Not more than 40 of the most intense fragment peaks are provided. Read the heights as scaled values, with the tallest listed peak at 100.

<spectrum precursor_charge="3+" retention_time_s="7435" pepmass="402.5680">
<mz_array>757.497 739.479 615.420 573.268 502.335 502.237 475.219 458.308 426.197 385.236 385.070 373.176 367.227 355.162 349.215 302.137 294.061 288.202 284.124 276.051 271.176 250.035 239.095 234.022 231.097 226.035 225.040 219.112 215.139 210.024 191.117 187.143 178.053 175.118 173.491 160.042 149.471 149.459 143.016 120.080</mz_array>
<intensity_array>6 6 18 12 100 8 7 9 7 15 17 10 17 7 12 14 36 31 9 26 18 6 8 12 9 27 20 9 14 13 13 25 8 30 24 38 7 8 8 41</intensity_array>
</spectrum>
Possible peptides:
- FATEAAITILR (0.99)
Calculated monoisotopic mass: 1204.6816 Da
Intensity explained: 48%
Source protein: T-complex protein 1 subunit alpha (Tcp1, P11983)
Organism: Mus musculus
Stretches of unproven order: F1-A2, T3-E4, T8-I9
Interpreted peaks: y1 (175.118), y2 (288.202), y4 (502.335), y5 (615.420), y7 (757.497), b2 (219.112), y2-NH3 (271.176), y7-H2O (739.479), b5-H2O (502.237), b6-H2O (573.268), a2 (191.117), int. IT-CO (187.143), int. IT (215.139), int. TE (231.097), immonium F (120.080)

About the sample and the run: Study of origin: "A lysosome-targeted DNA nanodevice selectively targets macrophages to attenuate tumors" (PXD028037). The biological source of the sample is Mus musculus. The study asks why tumor-associated macrophages cross-present antigens poorly, linking this to hyperactive lysosomal cysteine protease activity, and tests a lysosome-targeted DNA nanodevice (E64-DNA) that inhibits these proteases in mouse tumor models. Proteomics compared whole-cell lysates of M1 and M2 bone marrow-derived macrophages and sorted M1-like and M2-like tumor-associated macrophages. enzyme=trypsin. Mass spectrometer Orbitrap Fusion Lumos, fragmentation HCD.